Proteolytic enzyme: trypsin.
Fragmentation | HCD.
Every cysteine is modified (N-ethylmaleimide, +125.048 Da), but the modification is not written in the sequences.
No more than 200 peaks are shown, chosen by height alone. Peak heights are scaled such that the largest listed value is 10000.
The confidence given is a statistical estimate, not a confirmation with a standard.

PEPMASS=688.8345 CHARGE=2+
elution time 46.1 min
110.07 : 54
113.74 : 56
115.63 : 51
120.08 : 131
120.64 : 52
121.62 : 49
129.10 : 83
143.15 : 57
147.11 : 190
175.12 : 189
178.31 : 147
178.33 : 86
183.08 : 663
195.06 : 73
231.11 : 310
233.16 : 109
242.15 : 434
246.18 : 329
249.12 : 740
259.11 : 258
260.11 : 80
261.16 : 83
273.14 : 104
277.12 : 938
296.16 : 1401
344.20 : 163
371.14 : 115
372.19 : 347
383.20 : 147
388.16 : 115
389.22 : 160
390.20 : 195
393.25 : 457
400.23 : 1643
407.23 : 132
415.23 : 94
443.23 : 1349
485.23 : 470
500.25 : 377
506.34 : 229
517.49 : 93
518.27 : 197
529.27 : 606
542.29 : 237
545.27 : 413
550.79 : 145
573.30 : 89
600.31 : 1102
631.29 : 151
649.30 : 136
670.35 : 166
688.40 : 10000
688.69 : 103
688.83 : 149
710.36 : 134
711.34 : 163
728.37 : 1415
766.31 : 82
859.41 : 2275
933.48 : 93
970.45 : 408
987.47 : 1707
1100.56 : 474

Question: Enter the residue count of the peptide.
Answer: 11 residues long.

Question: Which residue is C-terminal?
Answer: It is arginine (R).

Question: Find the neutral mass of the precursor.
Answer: (m/z − 1.00728) × 2 = 1375.654 Da.

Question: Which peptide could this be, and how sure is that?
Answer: EFIQMQAEPQR
Confidence in the match: secure, 99%
Not ruled out: nothing close

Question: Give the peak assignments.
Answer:
175.12  y1 +R
400.23  y3 +PQ
529.27  y4 +E
600.31  y5 +A
728.37  y6 +Q
859.41  y7 +M
987.47  y8 +Q
1100.56  y9 +I
550.79  y9^2+
277.12  b2 +EF
390.20  b3 +I
518.27  b4 +Q
649.30  b5 +M
383.20  y3-NH3
710.36  y6-H2O
711.34  y6-NH3
970.45  y8-NH3
485.23  y8-H2O^2+
259.11  b2-H2O
372.19  b3-H2O
500.25  b4-H2O
631.29  b5-H2O
249.12  a2
688.83  parent^2+
242.15  int. IQ
260.11  int. QM
389.22  int. FIQ
120.08  imm. F

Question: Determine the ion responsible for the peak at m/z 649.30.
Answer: Peak m/z 649.30 -> b5: the first 5 residues (EFIQM), charge 1+.

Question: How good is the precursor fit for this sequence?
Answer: The m/z should be 688.8350 in theory, so the error is -0.7 ppm.